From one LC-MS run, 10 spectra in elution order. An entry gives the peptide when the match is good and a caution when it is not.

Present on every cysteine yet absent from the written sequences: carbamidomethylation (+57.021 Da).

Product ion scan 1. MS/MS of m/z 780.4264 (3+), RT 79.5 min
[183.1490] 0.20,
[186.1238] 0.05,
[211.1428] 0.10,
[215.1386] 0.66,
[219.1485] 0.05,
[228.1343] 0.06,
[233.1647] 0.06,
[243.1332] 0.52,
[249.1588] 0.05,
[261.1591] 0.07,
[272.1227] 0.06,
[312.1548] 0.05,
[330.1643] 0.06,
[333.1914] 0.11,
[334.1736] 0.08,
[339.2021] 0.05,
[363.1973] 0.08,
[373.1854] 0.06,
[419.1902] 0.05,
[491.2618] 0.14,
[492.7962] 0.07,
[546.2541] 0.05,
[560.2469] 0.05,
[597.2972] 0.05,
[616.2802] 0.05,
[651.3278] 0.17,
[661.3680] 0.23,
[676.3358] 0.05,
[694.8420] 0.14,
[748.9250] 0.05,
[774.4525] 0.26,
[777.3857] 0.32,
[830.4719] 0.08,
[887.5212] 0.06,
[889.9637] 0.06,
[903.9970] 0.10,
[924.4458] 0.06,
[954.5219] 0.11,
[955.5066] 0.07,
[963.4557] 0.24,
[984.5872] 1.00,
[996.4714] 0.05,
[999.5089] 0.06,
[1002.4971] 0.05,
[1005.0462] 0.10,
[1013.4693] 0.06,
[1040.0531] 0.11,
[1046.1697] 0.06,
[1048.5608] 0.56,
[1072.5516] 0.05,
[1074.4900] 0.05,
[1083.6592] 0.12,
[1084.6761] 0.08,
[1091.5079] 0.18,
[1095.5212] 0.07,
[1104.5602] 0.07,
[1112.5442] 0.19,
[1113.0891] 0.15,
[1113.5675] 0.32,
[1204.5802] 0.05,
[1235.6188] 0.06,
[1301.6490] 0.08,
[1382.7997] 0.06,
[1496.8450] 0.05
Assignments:
m/z 183.15: int(PI-CO)
m/z 211.14: int(PI)
m/z 215.14: a2
m/z 228.13: int(GLG)
m/z 243.13: b2
m/z 312.15: b3-H2O
m/z 330.16: b3
m/z 333.19: y2
m/z 491.26: y4
m/z 492.80: y9 2+
m/z 661.37: y6
m/z 748.93: y14 2+
m/z 774.45: y7
m/z 830.47: y15 2+
m/z 887.52: y8
m/z 904.00: y16 2+
m/z 954.52: y17 2+
m/z 984.59: y9
m/z 1005.05: y18 2+
m/z 1013.47: b9
m/z 1040.05: y19-NH3 2+
m/z 1048.56: y19 2+
m/z 1083.66: y10
m/z 1104.56: y20-NH3 2+
m/z 1113.09: y20 2+
m/z 1382.80: y13
m/z 1496.85: y14
Candidates, best first:
  IESTTFYNGNKVPILGLGTWK selected as M+1 (confident)
Modifications: none; Matched intensity: 61%; Organism: Nasonia vitripennis; Measured neutral mass: 2338.257 Da (M+1 peak)

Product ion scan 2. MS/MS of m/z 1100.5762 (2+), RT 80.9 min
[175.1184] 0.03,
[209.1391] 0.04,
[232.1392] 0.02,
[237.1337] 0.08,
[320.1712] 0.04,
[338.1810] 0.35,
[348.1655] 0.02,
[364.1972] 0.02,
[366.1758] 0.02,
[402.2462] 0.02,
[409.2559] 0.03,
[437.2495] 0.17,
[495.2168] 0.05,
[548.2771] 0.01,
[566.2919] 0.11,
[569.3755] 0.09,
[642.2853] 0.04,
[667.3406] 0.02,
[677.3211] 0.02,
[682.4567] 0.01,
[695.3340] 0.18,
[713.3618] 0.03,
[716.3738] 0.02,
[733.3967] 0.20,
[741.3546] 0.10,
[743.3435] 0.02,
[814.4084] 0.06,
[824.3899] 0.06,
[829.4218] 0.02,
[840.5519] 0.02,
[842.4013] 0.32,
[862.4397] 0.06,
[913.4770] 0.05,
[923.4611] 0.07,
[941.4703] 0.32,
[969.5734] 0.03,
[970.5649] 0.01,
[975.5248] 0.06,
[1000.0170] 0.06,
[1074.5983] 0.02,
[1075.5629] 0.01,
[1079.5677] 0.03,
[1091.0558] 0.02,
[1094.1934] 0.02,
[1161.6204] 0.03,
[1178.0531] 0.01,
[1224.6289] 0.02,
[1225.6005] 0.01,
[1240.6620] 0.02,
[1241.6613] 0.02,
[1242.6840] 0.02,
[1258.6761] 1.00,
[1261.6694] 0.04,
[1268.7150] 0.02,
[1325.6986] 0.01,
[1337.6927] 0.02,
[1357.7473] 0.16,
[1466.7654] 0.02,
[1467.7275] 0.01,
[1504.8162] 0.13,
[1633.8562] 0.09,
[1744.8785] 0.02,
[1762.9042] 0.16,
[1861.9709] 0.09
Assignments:
m/z 175.12: y1
m/z 209.14: int(VH-CO)
m/z 232.14: y2
m/z 237.13: int(VH)
m/z 320.17: b3-H2O
m/z 338.18: b3
m/z 348.17: int(HVE-H2O)
m/z 366.18: int(HVE)
m/z 402.25: y4
m/z 409.26: a4
m/z 437.25: b4
m/z 495.22: int(HVEE)
m/z 548.28: b5-H2O
m/z 566.29: b5
m/z 667.34: a6
m/z 677.32: b6-H2O
m/z 695.33: b6
m/z 716.37: y7-NH3
m/z 733.40: y7
m/z 814.41: a7
m/z 824.39: b7-H2O
m/z 842.40: b7
m/z 862.44: y8
m/z 913.48: a8
m/z 923.46: b8-H2O
m/z 941.47: b8
m/z 975.52: y9
m/z 1000.02: y18 2+
m/z 1074.60: y10
m/z 1161.62: y11
m/z 1224.63: b11
m/z 1240.66: y12-H2O
m/z 1241.66: y12-NH3
m/z 1258.68: y12
m/z 1357.75: y13
m/z 1504.82: y14
m/z 1633.86: y15
m/z 1744.88: y16-H2O
m/z 1762.90: y16
m/z 1861.97: y17
Candidates, best first:
  TVHVEEFVPSVIEPSFGIGR selected as M+1 (confident)
Modifications: none; Matched intensity: 87%; Organism: Nasonia vitripennis; Measured neutral mass: 2199.138 Da (M+1 peak)

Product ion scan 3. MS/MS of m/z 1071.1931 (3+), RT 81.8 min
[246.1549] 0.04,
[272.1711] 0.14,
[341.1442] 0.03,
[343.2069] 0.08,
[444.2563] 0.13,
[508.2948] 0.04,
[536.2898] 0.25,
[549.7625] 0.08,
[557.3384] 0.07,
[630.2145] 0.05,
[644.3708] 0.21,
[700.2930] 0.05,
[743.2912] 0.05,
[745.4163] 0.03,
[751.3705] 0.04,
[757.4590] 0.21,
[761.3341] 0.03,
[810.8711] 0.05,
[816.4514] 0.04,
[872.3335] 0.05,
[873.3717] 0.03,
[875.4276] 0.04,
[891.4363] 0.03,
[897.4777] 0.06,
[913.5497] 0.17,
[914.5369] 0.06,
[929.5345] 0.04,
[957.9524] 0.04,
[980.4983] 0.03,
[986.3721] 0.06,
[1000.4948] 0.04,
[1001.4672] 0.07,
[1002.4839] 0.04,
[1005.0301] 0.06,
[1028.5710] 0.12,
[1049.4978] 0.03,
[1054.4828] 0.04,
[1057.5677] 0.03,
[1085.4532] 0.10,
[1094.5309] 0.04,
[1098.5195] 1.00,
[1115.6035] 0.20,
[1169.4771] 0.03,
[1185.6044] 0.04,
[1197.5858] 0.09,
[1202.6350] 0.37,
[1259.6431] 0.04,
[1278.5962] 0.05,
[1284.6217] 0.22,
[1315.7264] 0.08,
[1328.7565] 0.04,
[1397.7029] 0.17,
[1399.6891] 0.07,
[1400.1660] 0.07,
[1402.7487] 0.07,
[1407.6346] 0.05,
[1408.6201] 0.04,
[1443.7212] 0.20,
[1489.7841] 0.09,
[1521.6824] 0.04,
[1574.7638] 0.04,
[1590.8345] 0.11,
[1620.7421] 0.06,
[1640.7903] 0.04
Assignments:
m/z 272.17: y2
m/z 343.21: y3
m/z 444.26: y4
m/z 508.29: a4
m/z 536.29: b4
m/z 557.34: y5
m/z 630.21: int(PEQCD)
m/z 644.37: y6
m/z 757.46: y7
m/z 761.33: b12 2+
m/z 810.87: b13 2+
m/z 913.55: y9
m/z 1028.57: y10
m/z 1115.60: y11
m/z 1185.60: y12-NH3
m/z 1202.64: y12
m/z 1278.60: b10
m/z 1315.73: y13
m/z 1402.75: y14
m/z 1407.63: b11
m/z 1489.78: y15
m/z 1521.68: b12
m/z 1590.83: y16
m/z 1620.74: b13
Candidates, best first:
  KYMIPEQCDIENVTSSLSSDGVLSITAPR selected as M+1 (confident)
Modifications: only the fixed ones; Matched intensity: 45%; Organism: Nasonia vitripennis; Measured neutral mass: 3210.557 Da (M+1 peak)

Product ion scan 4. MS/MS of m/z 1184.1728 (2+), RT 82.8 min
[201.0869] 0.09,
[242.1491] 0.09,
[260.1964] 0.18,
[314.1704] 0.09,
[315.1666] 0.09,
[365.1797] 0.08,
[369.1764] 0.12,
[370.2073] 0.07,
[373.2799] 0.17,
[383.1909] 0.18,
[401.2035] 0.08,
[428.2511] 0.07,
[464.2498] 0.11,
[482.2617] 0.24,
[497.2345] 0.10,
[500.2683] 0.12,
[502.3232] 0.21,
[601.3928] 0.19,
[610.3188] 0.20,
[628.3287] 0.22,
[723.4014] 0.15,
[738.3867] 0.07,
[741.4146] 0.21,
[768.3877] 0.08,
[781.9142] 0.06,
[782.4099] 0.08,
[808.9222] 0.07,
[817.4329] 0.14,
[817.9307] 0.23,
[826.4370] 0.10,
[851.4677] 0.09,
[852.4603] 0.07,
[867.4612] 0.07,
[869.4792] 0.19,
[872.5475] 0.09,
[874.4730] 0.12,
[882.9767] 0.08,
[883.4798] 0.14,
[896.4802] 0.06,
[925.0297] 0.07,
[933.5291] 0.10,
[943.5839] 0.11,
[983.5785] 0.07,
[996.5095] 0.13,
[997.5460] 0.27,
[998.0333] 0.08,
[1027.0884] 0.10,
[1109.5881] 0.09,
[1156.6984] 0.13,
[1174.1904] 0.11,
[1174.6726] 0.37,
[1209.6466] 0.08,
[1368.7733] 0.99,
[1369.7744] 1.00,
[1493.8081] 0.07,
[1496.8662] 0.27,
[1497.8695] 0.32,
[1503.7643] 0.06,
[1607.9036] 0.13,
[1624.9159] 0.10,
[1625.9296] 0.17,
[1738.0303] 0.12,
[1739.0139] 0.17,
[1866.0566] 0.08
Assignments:
m/z 201.09: b2
m/z 242.15: int(QL)
m/z 260.20: y2
m/z 314.17: b3
m/z 315.17: int(SVQ)
m/z 370.21: int(QLQ)
m/z 373.28: y3
m/z 383.19: b4-H2O
m/z 401.20: b4
m/z 428.25: int(LSVQ)
m/z 482.26: b5-H2O
m/z 497.23: int(PDNVA)
m/z 500.27: b5
m/z 502.32: y4
m/z 601.39: y5
m/z 610.32: b6-H2O
m/z 628.33: b6
m/z 723.40: b7-H2O
m/z 738.39: b14-H2O 2+
m/z 741.41: b7
m/z 781.91: b15-H2O 2+
m/z 782.41: b15-NH3 2+
m/z 817.43: b16-H2O 2+
m/z 817.93: b16-NH3 2+
m/z 826.44: b16 2+
m/z 851.47: b8-H2O
m/z 869.48: b8
m/z 872.55: y8
m/z 874.47: b17-NH3 2+
m/z 882.98: b17 2+
m/z 883.48: b17 2+ isotope
m/z 925.03: y17-NH3 2+
m/z 933.53: y17 2+
m/z 943.58: y9
m/z 1156.70: y11
m/z 1209.65: b11
m/z 1368.77: y13
m/z 1369.77: y13 isotope
m/z 1493.81: b14
m/z 1496.87: y14
m/z 1497.87: y14 isotope
m/z 1607.90: y15-NH3
m/z 1624.92: y15
m/z 1625.93: y15 isotope
m/z 1866.06: y17
Candidates, best first:
  EALSVQLQKPDNVASAIVEIIK selected as M+2 (confident)
Modifications: none; Matched intensity: 78%; Organism: Nasonia vitripennis; Measured neutral mass: 2366.331 Da (M+2 peak)

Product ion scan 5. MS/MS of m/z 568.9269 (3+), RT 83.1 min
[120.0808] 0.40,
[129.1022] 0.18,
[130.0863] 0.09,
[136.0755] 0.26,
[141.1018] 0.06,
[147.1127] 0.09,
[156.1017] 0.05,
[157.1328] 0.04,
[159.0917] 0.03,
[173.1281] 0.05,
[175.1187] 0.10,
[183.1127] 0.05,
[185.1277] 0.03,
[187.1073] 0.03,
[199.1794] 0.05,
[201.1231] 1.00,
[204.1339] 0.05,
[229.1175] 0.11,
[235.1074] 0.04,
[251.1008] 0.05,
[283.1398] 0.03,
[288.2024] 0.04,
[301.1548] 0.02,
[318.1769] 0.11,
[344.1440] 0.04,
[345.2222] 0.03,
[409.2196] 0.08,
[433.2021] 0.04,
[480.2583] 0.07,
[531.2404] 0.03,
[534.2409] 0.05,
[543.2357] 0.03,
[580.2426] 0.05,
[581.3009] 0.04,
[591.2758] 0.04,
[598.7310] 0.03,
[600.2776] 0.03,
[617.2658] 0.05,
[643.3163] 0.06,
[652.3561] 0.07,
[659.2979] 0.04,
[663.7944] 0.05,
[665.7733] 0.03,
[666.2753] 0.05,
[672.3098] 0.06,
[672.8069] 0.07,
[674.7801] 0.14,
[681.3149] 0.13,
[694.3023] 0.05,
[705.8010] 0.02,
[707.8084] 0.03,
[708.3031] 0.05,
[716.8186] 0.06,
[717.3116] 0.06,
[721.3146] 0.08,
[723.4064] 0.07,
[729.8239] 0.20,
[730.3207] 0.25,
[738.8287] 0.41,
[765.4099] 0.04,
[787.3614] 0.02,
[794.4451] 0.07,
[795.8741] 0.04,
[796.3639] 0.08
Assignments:
m/z 129.10: y1-H2O
m/z 130.09: y1-NH3
m/z 136.08: imm Y
m/z 147.11: y1
m/z 157.13: int(LA-CO)
m/z 185.13: int(LA)
m/z 187.11: y2-NH3
m/z 201.12: a2
m/z 204.13: y2
m/z 229.12: b2
m/z 318.18: y3
m/z 344.14: b3
m/z 433.20: y4
m/z 534.24: y10-H2O 2+
m/z 543.24: y10 2+
m/z 591.28: y11-NH3 2+
m/z 672.31: y12-H2O 2+
m/z 672.81: y12-NH3 2+
m/z 681.31: y12 2+
m/z 729.82: y13-H2O 2+
m/z 730.32: y13-NH3 2+
m/z 738.83: y13 2+
Candidates, best first:
  DIDYLASIETLDNGK with a calcium ion in place of two protons (+37.947 Da); the site is not settled (probable)
Organism: Nasonia vitripennis; Measured neutral mass: 1703.759 Da

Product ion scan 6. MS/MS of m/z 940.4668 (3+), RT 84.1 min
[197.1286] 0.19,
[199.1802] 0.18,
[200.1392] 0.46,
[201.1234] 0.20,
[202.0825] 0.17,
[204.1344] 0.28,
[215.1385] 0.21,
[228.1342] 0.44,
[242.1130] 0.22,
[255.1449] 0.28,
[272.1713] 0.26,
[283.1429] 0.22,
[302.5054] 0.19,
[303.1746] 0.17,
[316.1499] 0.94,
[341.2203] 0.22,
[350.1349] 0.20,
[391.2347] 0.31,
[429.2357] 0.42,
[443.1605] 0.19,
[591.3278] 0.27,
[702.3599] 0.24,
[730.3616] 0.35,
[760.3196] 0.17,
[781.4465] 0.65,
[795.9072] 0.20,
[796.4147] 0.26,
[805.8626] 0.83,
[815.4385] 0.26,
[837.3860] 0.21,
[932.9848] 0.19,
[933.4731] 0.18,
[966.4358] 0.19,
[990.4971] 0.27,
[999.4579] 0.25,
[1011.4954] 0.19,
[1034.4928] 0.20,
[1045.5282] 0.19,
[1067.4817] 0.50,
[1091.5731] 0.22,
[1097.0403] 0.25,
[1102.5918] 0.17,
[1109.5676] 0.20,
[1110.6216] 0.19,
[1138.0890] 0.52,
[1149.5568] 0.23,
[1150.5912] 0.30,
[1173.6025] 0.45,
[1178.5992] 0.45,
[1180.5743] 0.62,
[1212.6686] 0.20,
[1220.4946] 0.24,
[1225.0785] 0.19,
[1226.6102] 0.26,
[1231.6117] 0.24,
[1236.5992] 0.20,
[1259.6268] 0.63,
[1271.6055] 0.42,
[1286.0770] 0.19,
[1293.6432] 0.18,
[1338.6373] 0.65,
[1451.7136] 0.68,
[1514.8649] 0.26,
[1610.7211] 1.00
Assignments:
m/z 202.08: b3
m/z 283.14: b4-H2O
m/z 591.33: y6
m/z 702.36: y13-H2O 2+
m/z 837.39: y8
m/z 966.44: y9
m/z 1045.53: y19 2+
m/z 1067.48: y10
m/z 1109.57: y21 2+
m/z 1138.09: y22 2+
m/z 1173.60: y23 2+
m/z 1180.57: y11
m/z 1259.63: y25 2+
m/z 1293.64: y12
Candidates, best first:
  GGSVGDAGGAADRVINQILTEMDGMGAKK selected as M+1 (probable)
Modifications: none; Matched intensity: 23%; Organism: Nasonia vitripennis; Measured neutral mass: 2818.379 Da (M+1 peak)

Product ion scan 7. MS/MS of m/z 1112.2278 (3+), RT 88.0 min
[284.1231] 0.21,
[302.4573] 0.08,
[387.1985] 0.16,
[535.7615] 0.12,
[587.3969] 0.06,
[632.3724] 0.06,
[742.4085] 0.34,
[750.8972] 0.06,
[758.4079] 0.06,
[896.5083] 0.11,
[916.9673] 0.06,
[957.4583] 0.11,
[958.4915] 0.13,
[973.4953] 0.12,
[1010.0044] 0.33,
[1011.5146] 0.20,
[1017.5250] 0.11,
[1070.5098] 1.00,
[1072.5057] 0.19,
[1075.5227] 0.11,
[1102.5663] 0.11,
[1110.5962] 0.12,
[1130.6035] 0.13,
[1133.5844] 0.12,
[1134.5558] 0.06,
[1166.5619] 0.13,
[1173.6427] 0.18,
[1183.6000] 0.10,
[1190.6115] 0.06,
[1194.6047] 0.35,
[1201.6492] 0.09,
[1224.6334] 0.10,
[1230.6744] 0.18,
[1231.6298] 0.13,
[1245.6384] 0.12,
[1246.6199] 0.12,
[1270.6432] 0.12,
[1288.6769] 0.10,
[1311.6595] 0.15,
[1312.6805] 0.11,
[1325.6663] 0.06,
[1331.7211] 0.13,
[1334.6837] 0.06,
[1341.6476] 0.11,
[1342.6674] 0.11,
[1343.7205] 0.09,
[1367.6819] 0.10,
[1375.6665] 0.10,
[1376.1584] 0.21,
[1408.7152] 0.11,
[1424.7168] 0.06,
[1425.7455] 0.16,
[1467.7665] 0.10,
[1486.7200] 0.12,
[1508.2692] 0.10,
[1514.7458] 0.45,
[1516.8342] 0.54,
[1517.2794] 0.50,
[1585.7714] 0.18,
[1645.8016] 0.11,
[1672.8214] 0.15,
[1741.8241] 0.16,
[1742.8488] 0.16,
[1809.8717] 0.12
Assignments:
m/z 284.12: b3-H2O
m/z 387.20: y3
m/z 535.76: y9 2+
m/z 1011.51: y27 3+
m/z 1070.51: y9
m/z 1133.58: y20 2+
m/z 1166.56: y10-NH3
m/z 1183.60: y10
m/z 1245.64: b23 2+
m/z 1270.64: y11
m/z 1367.68: y24 2+
m/z 1408.72: b26-H2O 2+
m/z 1424.72: y25 2+
m/z 1508.27: y27-NH3 2+
m/z 1514.75: y13
m/z 1585.77: y14
m/z 1672.82: y15
m/z 1809.87: y16
Candidates, best first:
  DSVPSNLNQLLETLHSAPFSIPETENIPDR selected as M+1 (possible)
  DSVPSNLN[Deamidated]QLLETLHSAPFSIPETENIPDR (unlikely)
  DSVPSN[Deamidated]LNQLLETLHSAPFSIPETENIPDR (unlikely)
Deamidation and a 13C precursor both add about 1 Da.
Organism: Nasonia vitripennis; Measured neutral mass: 3333.662 Da (M+1 peak)

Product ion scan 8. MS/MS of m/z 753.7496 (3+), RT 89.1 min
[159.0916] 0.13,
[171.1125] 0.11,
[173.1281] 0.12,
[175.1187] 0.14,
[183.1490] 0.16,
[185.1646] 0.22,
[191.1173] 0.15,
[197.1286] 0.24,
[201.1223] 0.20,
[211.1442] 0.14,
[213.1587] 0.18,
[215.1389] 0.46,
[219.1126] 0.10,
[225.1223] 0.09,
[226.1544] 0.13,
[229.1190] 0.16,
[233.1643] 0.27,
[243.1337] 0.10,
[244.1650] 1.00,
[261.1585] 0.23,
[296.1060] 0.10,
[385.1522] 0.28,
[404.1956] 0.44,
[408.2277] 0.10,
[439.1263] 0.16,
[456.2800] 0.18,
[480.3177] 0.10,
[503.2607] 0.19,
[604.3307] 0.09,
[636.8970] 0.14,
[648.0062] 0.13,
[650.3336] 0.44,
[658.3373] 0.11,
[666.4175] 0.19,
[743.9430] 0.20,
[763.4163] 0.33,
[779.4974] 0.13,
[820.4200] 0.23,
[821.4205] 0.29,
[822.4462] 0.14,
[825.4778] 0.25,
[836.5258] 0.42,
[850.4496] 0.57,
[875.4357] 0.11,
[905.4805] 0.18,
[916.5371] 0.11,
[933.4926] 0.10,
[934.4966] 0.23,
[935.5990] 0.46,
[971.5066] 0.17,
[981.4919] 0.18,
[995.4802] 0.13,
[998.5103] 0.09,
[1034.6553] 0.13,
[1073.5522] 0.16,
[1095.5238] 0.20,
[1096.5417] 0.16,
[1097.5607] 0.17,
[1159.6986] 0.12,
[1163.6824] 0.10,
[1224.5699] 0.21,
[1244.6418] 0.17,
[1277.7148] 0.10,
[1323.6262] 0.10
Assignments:
m/z 171.11: int(LG)
m/z 173.13: int(SI-CO)
m/z 201.12: int(SI)
m/z 211.14: b2-NH3
m/z 226.15: y2-H2O
m/z 229.12: int(DI)
m/z 233.16: int(IF-CO)
m/z 244.17: y2
m/z 261.16: int(IF)
m/z 404.20: y3
m/z 456.28: b4
m/z 480.32: int(PILGV)
m/z 503.26: y4
m/z 650.33: y5
m/z 666.42: b6
m/z 763.42: y6
m/z 779.50: b7
m/z 836.53: b8
m/z 850.45: y7
m/z 935.60: b9
m/z 981.49: y8
m/z 1034.66: b10
m/z 1095.52: y9
m/z 1163.68: b11
m/z 1224.57: y10
m/z 1323.63: y11
Candidates, best first:
  KVDIPILGVVENMSIFVCPK selected as M+1 (confident)
Modifications: only the fixed ones; Matched intensity: 52%; Organism: Nasonia vitripennis; Measured neutral mass: 2258.227 Da (M+1 peak)

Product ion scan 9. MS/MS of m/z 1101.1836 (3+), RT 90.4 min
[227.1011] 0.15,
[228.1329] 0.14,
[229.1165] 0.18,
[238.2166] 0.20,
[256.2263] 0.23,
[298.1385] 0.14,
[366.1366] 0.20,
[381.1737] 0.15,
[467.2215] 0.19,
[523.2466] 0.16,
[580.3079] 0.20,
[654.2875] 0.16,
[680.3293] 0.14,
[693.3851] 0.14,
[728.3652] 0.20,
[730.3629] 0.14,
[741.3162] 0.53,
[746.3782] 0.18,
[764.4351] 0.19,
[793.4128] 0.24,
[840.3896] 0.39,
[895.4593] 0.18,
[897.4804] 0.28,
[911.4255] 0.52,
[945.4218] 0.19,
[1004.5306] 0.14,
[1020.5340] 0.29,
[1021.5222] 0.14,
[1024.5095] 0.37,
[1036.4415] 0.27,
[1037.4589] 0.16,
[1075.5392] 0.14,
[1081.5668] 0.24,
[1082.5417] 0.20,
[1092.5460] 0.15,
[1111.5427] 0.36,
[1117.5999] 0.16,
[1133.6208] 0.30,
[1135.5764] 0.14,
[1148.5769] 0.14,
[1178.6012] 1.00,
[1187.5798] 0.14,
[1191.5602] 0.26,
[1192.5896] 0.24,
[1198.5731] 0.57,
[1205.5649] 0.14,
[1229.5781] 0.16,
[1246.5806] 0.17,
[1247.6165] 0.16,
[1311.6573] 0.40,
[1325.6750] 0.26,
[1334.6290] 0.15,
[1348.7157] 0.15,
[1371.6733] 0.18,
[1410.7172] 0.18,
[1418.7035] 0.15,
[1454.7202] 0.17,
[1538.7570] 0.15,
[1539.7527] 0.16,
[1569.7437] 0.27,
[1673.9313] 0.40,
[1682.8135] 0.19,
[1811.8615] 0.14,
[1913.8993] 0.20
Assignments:
m/z 523.25: y4
m/z 654.29: y5
m/z 728.37: b6-H2O
m/z 741.32: y6
m/z 746.38: b6
m/z 840.39: y7
m/z 911.43: y8
m/z 945.42: b16 2+
m/z 1024.51: y9
m/z 1111.54: y10
m/z 1198.57: y11
m/z 1311.66: y12
m/z 1410.72: y13
m/z 1539.75: y14
Candidates, best first:
  EKM[Oxidation]DLIDLEDDQIDAEVLSSLAVSMDNFK selected as M+2 (possible)
  EKM[Oxidation]DLIDLEDDQ[Deamidated]IDAEVLSSLAVSMDNFK selected as M+1 (unlikely)
Deamidation and a 13C precursor both add about 1 Da.
Organism: Nasonia vitripennis; Measured neutral mass: 3300.529 Da (M+2 peak)

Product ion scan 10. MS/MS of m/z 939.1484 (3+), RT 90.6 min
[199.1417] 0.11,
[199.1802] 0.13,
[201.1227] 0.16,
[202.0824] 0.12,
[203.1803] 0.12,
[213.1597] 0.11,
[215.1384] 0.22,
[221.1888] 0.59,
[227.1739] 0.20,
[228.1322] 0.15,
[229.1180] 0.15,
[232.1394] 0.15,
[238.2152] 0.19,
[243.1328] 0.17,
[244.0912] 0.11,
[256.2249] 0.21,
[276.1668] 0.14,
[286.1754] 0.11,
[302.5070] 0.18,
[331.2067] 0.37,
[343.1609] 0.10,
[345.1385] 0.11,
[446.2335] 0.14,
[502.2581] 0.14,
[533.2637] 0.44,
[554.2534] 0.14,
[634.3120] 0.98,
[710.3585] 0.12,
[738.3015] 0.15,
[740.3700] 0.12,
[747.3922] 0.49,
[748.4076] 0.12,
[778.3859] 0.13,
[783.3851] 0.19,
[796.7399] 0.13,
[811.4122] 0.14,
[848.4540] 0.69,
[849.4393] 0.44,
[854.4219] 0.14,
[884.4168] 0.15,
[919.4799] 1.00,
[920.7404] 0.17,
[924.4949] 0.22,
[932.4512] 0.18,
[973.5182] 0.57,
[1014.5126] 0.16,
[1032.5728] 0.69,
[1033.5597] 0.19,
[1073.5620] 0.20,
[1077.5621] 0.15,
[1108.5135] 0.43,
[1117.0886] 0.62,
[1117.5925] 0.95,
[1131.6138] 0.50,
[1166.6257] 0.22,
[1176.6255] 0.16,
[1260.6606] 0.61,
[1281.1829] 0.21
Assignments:
m/z 202.08: b2
m/z 232.14: y2
m/z 286.18: int(TLA)
m/z 331.21: y3
m/z 343.16: int(NVE)
m/z 446.23: y4
m/z 533.26: y5
m/z 554.25: int(PENNV)
m/z 634.31: y6
m/z 738.30: b7-NH3
m/z 747.39: y7
m/z 848.45: y8
m/z 919.48: y9
m/z 1032.57: y10
m/z 1131.61: y11
m/z 1260.66: y12
Candidates, best first:
  SNPENNVGLMTLANVEVLATLTSDVGR selected as M+1 (likely)
  SNPENN[Deamidated]VGLMTLANVEVLATLTSDVGR (unlikely)
Deamidation and a 13C precursor both add about 1 Da.
Measured neutral mass: 2814.423 Da (M+1 peak)

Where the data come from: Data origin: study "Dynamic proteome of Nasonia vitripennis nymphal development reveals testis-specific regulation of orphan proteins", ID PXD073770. The analysed material came from Nasonia vitripennis. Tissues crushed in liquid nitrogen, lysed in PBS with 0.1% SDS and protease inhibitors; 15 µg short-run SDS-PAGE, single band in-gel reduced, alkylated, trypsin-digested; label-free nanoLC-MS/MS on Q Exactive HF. Proteolysis was carried out with trypsin. The measurements were made on Q Exactive HF.